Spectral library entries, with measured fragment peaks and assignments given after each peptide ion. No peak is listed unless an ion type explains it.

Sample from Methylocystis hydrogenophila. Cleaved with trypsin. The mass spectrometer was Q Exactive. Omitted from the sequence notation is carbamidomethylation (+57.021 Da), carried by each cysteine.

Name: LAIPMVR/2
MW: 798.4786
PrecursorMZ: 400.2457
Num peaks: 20
70.066 49 immonium P
72.081 15 immonium V
86.097 999 immonium L/I
104.053 14 immonium M
157.133 158 a2
175.119 74 y1
185.128 320 b2
201.106 16 int PM-CO
229.100 26 int PM
251.644 184 y4++
257.161 19 y2-NH3
274.187 14 y2
298.212 14 b3
308.186 19 y5++
328.168 14 int PMV
405.227 32 y3
485.254 51 y4-NH3
502.280 680 y4
615.364 96 y5
686.402 61 y6
Reliability: 0.99

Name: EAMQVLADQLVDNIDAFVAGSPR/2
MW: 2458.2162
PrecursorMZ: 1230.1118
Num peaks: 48
175.119 39 y1
201.087 86 b2
228.135 34 int QV
260.106 106 int MQ
272.172 214 y2
314.117 71 b3-H2O
331.143 105 int AMQ
332.126 34 b3
359.206 77 y3
416.224 268 y4
428.214 71 int LADQ
430.211 41 int AMQV
442.176 166 b4-H2O
460.186 231 b4
487.263 430 y5
531.261 40 a5
541.239 183 b5-H2O
542.236 79 b5-NH3
559.253 311 b5
586.330 186 y6
654.326 80 b6-H2O
672.336 157 b6
725.359 75 b7-H2O
733.395 116 y7
743.376 92 b7
804.438 242 y8
858.399 105 b8
919.462 183 y9
986.462 129 b9
1032.546 139 y10
1081.527 35 b10-H2O
1099.544 151 b10
1146.595 379 y11
1198.609 44 b11
1243.617 29 y12-H2O
1261.618 999 y12
1343.670 34 y13-NH3
1360.690 674 y13
1473.771 262 y14
1584.814 127 y15-NH3
1601.824 203 y15
1699.831 39 y16-NH3
1716.866 380 y16
1770.886 42 y17-NH3
1787.898 471 y17
1883.932 41 y18-NH3
1900.985 345 y18
2000.027 74 y19
Reliability: 0.99

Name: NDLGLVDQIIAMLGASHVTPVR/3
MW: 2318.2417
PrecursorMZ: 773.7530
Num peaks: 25
171.113 95 int LG
175.119 222 y1
185.165 102 int LV-CO
201.123 106 int VT
202.082 223 a2
213.051 109 b2-NH3
213.160 228 int LV
230.077 652 b2
244.093 268 int DQ
286.139 105 int DLG
315.166 166 a3
343.162 544 b3
371.238 273 y3
383.158 249 b4-NH3
400.185 357 b4
472.289 225 y4
513.267 183 b5
676.378 285 y13++
795.446 255 y7
866.480 199 y8
923.505 999 y9
1036.586 589 y10
1167.621 499 y11
1238.664 866 y12
1351.748 547 y13
Reliability: 0.99

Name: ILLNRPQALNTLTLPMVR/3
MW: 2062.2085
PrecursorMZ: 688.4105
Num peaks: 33
175.119 172 y1
187.144 92 int TL-CO
199.181 540 a2
215.139 74 int TL
216.098 68 int NT
226.119 52 int PQ
227.175 346 b2
251.644 68 y4++
453.780 142 b8++
485.255 103 y4-NH3
502.281 666 y4
608.862 116 b11-H2O++
610.407 73 b5
615.365 240 y5
617.867 114 b11++
716.413 999 y6
829.497 304 y7
853.975 75 y15-NH3++
862.485 193 y15++
878.563 55 a8
906.553 269 b8
910.023 162 y16-H2O++
910.519 290 y16-NH3++
919.028 853 y16++
930.545 201 y8
967.060 92 y17-NH3++
975.570 225 y17++
1019.636 200 b9
1026.579 46 y9-H2O
1044.587 223 y9
1133.681 117 b10
1216.726 51 b11-H2O
1234.729 88 b11
Reliability: 0.99